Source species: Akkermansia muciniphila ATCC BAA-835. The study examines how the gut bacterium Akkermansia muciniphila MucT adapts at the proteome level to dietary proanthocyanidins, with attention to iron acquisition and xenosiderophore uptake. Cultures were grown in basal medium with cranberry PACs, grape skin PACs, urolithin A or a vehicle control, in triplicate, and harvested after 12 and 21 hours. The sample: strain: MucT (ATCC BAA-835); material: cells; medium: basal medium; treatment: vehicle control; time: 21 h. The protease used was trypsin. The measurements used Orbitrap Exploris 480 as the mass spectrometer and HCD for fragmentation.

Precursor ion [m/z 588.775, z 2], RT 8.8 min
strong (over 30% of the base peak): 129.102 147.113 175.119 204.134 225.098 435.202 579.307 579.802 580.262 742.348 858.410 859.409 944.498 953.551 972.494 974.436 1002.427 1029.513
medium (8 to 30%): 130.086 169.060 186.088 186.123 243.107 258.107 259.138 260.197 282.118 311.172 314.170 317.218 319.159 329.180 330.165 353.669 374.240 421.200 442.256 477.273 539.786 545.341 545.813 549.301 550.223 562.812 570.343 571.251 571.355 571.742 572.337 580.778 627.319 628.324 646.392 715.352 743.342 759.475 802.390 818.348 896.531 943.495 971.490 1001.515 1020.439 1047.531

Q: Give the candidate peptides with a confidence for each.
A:
- GQGVERDMER - confident, 99%

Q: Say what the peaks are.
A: 169.06 = b2-NH3, 175.12 = y1, 186.09 = b2, 225.10 = b3-H2O, 243.11 = b3, 314.17 = b6^2+, 353.67 = y5^2+, 435.20 = y3, 550.22 = y4, 580.26 = p-NH3^2+, 627.32 = b6, 742.35 = b7, 818.35 = y6-NH3, 974.44 = y8-NH3, 1002.43 = b9